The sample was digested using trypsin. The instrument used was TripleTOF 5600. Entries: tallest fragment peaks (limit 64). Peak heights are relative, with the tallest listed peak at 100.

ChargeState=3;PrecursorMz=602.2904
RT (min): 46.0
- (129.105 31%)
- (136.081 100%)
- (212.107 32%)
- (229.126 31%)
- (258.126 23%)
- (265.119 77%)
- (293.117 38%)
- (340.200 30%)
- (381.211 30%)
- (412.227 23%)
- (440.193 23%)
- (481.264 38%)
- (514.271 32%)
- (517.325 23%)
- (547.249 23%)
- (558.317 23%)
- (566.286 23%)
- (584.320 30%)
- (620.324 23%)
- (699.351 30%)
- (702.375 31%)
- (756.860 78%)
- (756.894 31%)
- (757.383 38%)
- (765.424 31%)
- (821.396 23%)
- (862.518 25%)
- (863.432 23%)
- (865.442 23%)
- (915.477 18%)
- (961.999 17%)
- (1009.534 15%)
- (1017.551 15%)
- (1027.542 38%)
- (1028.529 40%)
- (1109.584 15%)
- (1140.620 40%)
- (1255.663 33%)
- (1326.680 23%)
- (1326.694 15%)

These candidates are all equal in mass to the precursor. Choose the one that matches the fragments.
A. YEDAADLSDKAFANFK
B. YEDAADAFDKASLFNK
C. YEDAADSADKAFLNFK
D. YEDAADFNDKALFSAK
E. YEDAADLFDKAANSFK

E (YEDAADLFDKAANSFK).

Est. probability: 90%
Assignments: 129.105 is y1-H2O, 136.081 is a1, 265.119 is a2, 293.117 is b2, 381.211 is y3, 514.271 is y9^2, 566.286 is y5, 620.324 is y6-NH3, 699.351 is y13^2, 756.860 is y14^2, 765.424 is y7, 821.396 is y15^2, 863.432 is y8-NH3, 1009.534 is y9-H2O, 1027.542 is y9, 1028.529 is y9 isotope, 1140.620 is y10, 1255.663 is y11, 1326.680 is y12